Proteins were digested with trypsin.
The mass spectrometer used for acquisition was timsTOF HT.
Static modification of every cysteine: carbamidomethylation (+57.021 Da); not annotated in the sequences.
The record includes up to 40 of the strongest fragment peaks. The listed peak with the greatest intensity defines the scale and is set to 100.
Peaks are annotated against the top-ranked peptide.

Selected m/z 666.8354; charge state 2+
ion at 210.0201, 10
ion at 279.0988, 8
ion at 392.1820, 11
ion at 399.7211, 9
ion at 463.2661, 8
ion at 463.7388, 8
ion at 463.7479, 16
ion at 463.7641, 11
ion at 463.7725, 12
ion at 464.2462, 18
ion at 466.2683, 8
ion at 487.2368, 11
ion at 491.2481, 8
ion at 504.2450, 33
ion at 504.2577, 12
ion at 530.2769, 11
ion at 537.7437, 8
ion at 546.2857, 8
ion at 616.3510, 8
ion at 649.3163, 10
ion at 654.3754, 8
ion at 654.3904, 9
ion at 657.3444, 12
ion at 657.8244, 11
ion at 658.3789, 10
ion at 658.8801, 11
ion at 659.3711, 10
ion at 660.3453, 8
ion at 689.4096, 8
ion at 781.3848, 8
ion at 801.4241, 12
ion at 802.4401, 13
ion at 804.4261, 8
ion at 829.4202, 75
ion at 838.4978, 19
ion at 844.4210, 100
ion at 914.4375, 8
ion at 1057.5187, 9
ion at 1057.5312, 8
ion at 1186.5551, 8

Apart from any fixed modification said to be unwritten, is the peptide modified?
No modification to report.

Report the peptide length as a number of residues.
11 residues.

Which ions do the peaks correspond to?
y4: 504.2450
b4: 530.2769
b7: 829.4202
b8²⁺: 463.7388
b9: 1057.5187
b10: 1186.5551
y8-H2O: 914.4375
a7: 801.4241
p-H2O²⁺: 657.8244

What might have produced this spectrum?
#1 LMREEGIPMEK (confidence 99%)

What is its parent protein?
Ferredoxin--NADP reductase (NEF87_004805, A0ABY6HYA4), residues 657 to 667.

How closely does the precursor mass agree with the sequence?
The error is -1.1 ppm relative to the theoretical m/z of 666.8361.

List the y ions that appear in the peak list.
y4.